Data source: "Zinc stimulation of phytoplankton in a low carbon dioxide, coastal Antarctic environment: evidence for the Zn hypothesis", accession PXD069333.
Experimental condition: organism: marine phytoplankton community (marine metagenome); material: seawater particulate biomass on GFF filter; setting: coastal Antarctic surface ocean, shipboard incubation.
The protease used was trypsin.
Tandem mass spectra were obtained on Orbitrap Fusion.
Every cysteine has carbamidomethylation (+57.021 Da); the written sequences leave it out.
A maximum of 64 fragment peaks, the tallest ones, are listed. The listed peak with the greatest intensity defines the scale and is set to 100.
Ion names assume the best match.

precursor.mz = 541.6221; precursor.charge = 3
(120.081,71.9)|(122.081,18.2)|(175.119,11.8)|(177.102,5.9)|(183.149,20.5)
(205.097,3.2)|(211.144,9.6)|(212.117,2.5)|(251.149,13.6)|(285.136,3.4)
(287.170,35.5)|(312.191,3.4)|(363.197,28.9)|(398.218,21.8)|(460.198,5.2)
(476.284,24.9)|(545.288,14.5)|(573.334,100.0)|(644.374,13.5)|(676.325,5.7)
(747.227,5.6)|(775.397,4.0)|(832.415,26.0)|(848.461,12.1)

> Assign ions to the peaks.
y1 (175.12), y3 (363.20), y4 (476.28), y5 (573.33), y5^2 (287.17), y6 (644.37), y8 (848.46), b2 (251.15), b3 (398.22), b4 (545.29), b5 (676.33), b6 (775.40), b7 (832.42), int. GF-28 (177.10), int. PL-28 (183.15), int. GF (205.10), int. PL (211.14), int. HF (285.14), int. PLT (312.19), F immonium (120.08)

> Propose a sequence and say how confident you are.
LHFFMVGFAPLTSR
Confidence in the match: high